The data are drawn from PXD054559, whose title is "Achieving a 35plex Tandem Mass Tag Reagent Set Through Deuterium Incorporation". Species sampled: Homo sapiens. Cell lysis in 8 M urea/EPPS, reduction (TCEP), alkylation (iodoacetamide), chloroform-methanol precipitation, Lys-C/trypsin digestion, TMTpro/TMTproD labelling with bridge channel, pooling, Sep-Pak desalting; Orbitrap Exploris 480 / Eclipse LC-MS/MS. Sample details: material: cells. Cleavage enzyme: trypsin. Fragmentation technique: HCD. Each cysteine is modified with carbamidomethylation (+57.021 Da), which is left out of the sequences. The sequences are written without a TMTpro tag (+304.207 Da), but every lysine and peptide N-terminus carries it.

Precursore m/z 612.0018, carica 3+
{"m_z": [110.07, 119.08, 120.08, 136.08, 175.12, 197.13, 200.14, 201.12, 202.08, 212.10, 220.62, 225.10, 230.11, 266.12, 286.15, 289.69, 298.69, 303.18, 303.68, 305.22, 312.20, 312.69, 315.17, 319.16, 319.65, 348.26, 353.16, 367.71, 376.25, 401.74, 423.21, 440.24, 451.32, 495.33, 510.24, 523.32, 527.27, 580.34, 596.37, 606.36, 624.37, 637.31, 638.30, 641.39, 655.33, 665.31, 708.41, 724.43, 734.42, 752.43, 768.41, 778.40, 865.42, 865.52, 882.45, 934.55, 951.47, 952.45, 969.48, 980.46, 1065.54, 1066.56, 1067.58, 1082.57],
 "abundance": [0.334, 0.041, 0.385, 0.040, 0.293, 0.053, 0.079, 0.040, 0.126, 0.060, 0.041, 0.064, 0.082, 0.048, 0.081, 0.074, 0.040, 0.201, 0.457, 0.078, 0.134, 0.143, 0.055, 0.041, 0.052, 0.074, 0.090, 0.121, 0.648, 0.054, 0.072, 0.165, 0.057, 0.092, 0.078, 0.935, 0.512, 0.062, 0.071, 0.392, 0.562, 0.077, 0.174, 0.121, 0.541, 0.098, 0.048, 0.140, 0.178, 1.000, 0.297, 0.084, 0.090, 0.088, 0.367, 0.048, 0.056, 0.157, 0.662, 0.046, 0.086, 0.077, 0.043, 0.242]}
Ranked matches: {"AFTQLSNLQSHQR": "99%"}
Molecular formula: C73[13C]7H129N23[15N]2O24; Mass error: +1.0 ppm; Explained intensity: 84%; Cleavages seen: 12 of 12; Source protein: Zinc finger protein 362 (ZNF362, Q5T0B9); Protein positions: 321-333; Protein's organism: Homo sapiens; Order not fixed by the main ion series: none
Peak assignments: 752.43 b4, 523.32 b2, 969.48 y8, 376.25 b1, 624.37 b3, 655.33 y5, 527.27 y4, 606.36 b3-H2O, 120.08 Imm-F, 882.45 y7, 110.07 Imm-H, 768.41 y6, 175.12 y1, 1082.57 y9, 303.18 y2, 734.42 b4-H2O, 638.30 y5-NH3, 440.24 y3, 952.45 y8-NH3, 724.43 a4, 202.08 int SN, 495.33 a2, 353.16 int QSH, 865.42 y7-NH3, 865.52 b5, 1065.54 y9-NH3, 230.11 int TQ, 286.15 y2-NH3, 510.24 y4-NH3, 305.22 cleaved tag, 637.31 y5-H2O, 348.26 a1, 423.21 y3-NH3, 596.37 a3, 225.10 int SH, 212.10 int TQ-H2O, 951.47 y8-H2O, 315.17 int LSN, 319.65 y5-NH3++, 266.12 int HQ, 319.16 y5-H2O++, 220.62 y3++, 201.12 int LS